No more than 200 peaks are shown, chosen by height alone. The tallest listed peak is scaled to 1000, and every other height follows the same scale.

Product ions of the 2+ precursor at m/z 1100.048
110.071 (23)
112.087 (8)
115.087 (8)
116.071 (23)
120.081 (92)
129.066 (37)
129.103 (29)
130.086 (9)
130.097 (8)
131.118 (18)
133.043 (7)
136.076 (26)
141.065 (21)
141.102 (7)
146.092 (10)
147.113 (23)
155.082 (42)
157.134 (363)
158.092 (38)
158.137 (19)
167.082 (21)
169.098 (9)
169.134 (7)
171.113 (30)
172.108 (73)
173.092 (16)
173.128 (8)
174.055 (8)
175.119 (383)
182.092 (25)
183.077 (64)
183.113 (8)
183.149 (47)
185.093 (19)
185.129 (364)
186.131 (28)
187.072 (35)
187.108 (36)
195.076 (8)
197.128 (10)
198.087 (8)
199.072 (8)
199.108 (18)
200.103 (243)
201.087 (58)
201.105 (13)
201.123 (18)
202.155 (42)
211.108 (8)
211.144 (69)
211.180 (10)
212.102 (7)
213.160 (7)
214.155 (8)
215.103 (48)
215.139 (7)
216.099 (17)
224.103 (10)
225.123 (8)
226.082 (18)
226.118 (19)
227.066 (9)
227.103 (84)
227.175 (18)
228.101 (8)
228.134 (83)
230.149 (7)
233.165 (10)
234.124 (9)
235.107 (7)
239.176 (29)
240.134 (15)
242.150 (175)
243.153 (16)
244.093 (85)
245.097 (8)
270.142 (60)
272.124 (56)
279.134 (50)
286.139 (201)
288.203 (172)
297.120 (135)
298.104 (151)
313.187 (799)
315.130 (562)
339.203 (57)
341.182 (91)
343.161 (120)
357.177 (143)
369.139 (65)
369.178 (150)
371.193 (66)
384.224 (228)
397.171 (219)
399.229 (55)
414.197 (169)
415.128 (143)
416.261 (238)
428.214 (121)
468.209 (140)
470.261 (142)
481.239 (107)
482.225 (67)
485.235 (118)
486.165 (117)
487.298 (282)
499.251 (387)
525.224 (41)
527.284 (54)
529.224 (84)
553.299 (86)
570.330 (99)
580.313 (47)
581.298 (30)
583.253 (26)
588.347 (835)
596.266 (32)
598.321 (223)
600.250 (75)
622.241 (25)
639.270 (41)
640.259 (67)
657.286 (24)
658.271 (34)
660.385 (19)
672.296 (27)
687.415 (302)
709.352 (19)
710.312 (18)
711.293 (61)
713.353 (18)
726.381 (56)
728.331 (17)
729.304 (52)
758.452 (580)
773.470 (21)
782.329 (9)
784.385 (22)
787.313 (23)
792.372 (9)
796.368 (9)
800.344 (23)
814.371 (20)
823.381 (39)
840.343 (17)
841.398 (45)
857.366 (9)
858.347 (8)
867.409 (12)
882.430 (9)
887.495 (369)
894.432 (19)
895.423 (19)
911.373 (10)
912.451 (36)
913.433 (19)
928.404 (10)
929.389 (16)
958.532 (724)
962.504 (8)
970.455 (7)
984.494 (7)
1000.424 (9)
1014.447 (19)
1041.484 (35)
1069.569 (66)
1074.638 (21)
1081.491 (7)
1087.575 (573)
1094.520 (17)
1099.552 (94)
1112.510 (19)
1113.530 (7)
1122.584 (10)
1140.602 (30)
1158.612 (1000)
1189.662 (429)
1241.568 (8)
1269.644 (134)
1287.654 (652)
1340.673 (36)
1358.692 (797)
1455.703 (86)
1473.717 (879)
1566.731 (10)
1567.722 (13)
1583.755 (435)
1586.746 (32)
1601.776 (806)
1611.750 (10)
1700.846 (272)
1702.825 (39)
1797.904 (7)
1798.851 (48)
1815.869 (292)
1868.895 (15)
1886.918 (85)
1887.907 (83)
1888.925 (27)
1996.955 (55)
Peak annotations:
* 175.119 = y1
* 288.203 = y2
* 416.261 = y3
* 487.298 = y4
* 588.347 = y5
* 687.415 = y6
* 758.452 = y7
* 887.495 = y8
* 958.532 = y9
* 1087.575 = y10
* 1158.612 = y11
* 1287.654 = y12
* 1358.692 = y13
* 1473.717 = y14
* 1601.776 = y15
* 1700.846 = y16
* 1815.869 = y17
* 1886.918 = y18
* 185.129 = b2
* 313.187 = b3
* 384.224 = b4
* 499.251 = b5
* 598.321 = b6
* 726.381 = b7
* 841.398 = b8
* 912.451 = b9
* 1041.484 = b10
* 1241.568 = b12
* 1611.750 = b16
* 158.092 = y1-NH3
* 1069.569 = y10-H2O
* 1140.602 = y11-H2O
* 1269.644 = y12-H2O
* 1340.673 = y13-H2O
* 1455.703 = y14-H2O
* 1583.755 = y15-H2O
* 1798.851 = y17-NH3
* 1868.895 = y18-H2O
* 1996.955 = y19-H2O
* 481.239 = b5-H2O
* 482.225 = b5-NH3
* 580.313 = b6-H2O
* 581.298 = b6-NH3
* 709.352 = b7-NH3
* 894.432 = b9-H2O
* 895.423 = b9-NH3
* 1094.520 = b11-H2O
* 157.134 = a2
* 155.082 = internal TA-H2O
* 171.113 = internal AV
* 172.108 = internal QA-CO
* 173.092 = internal TA
* 173.128 = internal VT-CO
* 183.077 = internal AE-H2O
* 183.113 = internal VT-H2O
* 187.072 = internal AD
* 187.108 = internal DV-CO
* 200.103 = internal QA
* 201.087 = internal AE
* 201.123 = internal VT
* 214.155 = internal LQ-CO
* 215.103 = internal DV
* 216.099 = internal QD-CO
* 228.134 = internal VQ
* 242.150 = internal LQ
* 244.093 = internal QD
* 272.124 = internal AEA
* 286.139 = internal ADV
* 315.130 = internal QAD
* 343.161 = internal DVQ
* 371.193 = internal AEAV
* 414.197 = internal QADV
* 428.214 = internal LQAD
* 112.087 = Imm-R-NH3
* 158.137 = a2 isotope
* 186.131 = b2 isotope
* 201.105 = internal QA isotope
* 243.153 = internal LQ isotope
* 245.097 = internal QD isotope
* 1887.907 = y18 isotope
* 1888.925 = y18 2nd isotope
Top hit: ALQADVQDAEAEAEAVTAQLR, 0.99
Modifications: none
Theoretical neutral mass: 2198.0815 Da
Share of listed intensity explained: 77%
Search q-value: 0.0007
Observed mass: 2198.081 Da
Stretches of unproven order: A1-L2

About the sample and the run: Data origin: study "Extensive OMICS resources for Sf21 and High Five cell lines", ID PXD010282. The study covers Spodoptera frugiperda and Trichoplusia ni. Conditions of this sample: strain: Sf21; material: cells; extract: tryptic peptides, high pH reversed-phase prefractionated; method: MaxQuant Andromeda peak list, HCD FTMS. The protease here was trypsin. Processing: isotope clusters collapsed and converted to charge 1; other peaks left as measured.